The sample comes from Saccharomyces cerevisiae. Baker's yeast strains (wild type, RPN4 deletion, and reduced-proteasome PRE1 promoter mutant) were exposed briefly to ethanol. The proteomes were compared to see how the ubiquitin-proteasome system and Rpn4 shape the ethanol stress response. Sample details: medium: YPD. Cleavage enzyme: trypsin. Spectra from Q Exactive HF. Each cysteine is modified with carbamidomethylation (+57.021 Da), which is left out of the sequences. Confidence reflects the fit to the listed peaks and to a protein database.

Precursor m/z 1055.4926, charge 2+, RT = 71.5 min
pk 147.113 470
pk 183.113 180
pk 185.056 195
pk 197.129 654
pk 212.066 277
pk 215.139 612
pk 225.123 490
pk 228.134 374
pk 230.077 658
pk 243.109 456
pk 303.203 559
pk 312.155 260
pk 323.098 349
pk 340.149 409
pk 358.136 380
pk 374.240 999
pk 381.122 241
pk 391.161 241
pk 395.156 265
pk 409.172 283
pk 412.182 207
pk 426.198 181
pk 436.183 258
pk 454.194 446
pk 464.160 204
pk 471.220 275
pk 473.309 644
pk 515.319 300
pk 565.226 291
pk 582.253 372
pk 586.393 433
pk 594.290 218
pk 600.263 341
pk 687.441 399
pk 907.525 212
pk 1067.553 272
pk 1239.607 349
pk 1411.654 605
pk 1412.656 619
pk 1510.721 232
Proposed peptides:
1. ELDNQVGDGDCGYTLVAGVK (prob. 99%)
Elemental formula: C88H140N24O34S
Calculated monoisotopic mass: 2108.9684 Da
Precursor mass error: +1.0 ppm
Share of listed intensity explained: 71%
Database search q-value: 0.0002
Protein: Dihydroxyacetone kinase 1 (DAK1, P54838)
Protein positions: 408-427
Taxon: Saccharomyces cerevisiae
Cleavage: one end was not made by the enzyme
Peak annotations: {"y1": 147.113, "y3": 303.203, "y4": 374.240, "y5": 473.309, "y6": 586.393, "y7": 687.441, "y9": 907.525, "y10": 1067.553, "y12": 1239.607, "y14": 1411.654, "y15": 1510.721, "b5": 600.263, "b2-H2O": 225.123, "b3-H2O": 340.149, "b4-H2O": 454.194, "b5-H2O": 582.253, "a2": 215.139, "int. QV": 228.134, "int. DN": 230.077, "int. NQ": 243.109, "int. DNQ": 358.136, "int. CGY": 381.122, "int. LDNQ": 471.220, "y14 iso1": 1412.656}